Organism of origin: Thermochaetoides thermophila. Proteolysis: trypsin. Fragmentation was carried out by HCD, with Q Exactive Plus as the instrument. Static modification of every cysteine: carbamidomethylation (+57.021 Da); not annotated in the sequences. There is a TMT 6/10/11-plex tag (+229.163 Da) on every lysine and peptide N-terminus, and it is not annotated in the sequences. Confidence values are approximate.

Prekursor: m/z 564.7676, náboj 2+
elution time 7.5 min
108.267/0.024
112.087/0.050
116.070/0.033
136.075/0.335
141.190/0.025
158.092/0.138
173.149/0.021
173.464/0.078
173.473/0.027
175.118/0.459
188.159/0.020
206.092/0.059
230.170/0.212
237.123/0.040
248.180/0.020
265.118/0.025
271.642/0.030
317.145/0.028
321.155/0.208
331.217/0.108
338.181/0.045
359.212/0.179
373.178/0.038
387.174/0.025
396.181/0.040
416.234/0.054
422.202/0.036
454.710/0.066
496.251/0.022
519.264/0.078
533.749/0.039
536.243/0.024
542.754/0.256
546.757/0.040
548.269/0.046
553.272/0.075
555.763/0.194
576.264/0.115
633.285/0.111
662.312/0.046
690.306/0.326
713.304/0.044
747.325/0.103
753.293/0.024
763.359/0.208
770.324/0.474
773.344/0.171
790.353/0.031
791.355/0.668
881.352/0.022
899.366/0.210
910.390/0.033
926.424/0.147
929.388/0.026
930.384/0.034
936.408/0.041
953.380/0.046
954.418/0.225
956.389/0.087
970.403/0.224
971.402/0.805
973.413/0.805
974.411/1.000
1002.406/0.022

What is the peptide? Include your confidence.
EGCGGTYR 0.99

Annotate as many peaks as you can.
| m/z | ion |
|---|---|
| 175.118 | y1 |
| 338.181 | y2 |
| 496.251 | y4 |
| 553.272 | y5 |
| 713.304 | y6 |
| 770.324 | y7 |
| 359.212 | b1 |
| 416.234 | b2 |
| 576.264 | b3 |
| 633.285 | b4 |
| 690.306 | b5 |
| 791.355 | b6 |
| 954.418 | b7 |
| 158.092 | y1-NH3 |
| 321.155 | y2-NH3 |
| 422.202 | y3-NH3 |
| 536.243 | y5-NH3 |
| 753.293 | y7-NH3 |
| 773.344 | b6-H2O |
| 936.408 | b7-H2O |
| 331.217 | a1 |
| 548.269 | a3 |
| 662.312 | a5 |
| 763.359 | a6 |
| 926.424 | a7 |
| 555.763 | precursor-H2O(2+) |
| 237.123 | internal TY-CO |
| 265.118 | internal TY |
| 112.087 | immonium R-NH3 |
| 136.075 | immonium Y |
| 230.170 | intact tag |

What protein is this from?
Eukaryotic translation initiation factor 2 subunit gamma (CTHT_0054370, G0SBQ1, Chaetomium thermophilum), residues 163 to 170.

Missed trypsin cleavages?
Count: 0.

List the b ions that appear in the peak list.
b1, b2, b3, b4, b5, b6 and b7.

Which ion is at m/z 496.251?
m/z 496.251 is labelled y4, which refers to the last 4 residues (GTYR), charge 1+.